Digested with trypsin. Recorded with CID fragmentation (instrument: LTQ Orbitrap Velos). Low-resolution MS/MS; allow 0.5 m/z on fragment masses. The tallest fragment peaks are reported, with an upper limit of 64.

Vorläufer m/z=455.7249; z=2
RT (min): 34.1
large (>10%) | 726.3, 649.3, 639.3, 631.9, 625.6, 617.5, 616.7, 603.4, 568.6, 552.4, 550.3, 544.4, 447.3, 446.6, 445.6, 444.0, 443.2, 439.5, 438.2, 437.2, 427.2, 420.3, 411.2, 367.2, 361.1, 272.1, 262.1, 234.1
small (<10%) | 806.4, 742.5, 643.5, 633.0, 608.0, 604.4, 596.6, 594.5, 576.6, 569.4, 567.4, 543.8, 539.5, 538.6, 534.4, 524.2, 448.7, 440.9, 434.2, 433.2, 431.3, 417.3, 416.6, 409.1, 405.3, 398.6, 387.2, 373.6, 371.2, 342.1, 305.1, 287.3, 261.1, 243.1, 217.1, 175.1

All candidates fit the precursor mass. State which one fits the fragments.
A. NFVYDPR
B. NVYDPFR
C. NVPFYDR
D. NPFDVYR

Choose A, NFVYDPR.

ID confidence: confident, 99%
Peak identities:
175.1 → y1
234.1 → a2
262.1 → b2
272.1 → y2
361.1 → b3
387.2 → y3
446.6 → parent-H2O(2+)
524.2 → b4
550.3 → y4
639.3 → b5
649.3 → y5